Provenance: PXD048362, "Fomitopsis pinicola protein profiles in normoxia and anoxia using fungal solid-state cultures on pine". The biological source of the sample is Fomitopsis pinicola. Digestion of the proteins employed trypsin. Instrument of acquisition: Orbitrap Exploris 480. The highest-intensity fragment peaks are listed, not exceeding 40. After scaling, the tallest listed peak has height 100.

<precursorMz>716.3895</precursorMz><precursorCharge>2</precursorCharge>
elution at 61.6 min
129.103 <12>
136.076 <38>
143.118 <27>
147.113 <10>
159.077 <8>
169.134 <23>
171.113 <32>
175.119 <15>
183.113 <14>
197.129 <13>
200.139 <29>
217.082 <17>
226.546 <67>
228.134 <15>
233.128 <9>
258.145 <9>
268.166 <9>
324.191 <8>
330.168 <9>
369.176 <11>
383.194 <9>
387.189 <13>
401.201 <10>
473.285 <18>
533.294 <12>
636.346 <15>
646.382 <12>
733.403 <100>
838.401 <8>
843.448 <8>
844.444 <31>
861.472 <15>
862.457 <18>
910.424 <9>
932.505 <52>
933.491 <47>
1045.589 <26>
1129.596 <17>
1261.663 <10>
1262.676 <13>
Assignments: 147.113 y1 +K; 533.294 y5; 646.382 y6 +L; 733.403 y7 +S; 861.472 y8 +Q; 932.505 y9 +A; 1045.589 y10 +L; 1261.663 y12 +SE; 171.113 b2 +VA; 258.145 b3 +S; 387.189 b4 +E; 129.103 y1-H2O; 844.444 y8-NH3; 369.176 b4-H2O; 143.118 a2; 159.077 int(AS); 217.082 int(SE); 330.168 int(SEL); 401.201 int(ASEL); 1262.676 y12 iso1
Candidate: VASELAQSLGDTLK (confident)
Mods: none; Molecular formula: C61H106N16O23; Theoretical neutral mass: 1430.7617 Da; Mass error: +1.9 ppm; Share of listed intensity explained: 53%; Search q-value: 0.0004; From protein: Phosphoacetylglucosamine mutase (FOMPIDRAFT_1141107, S8EFM0); Residues whose order the peaks leave open: V1-A2, G10-L13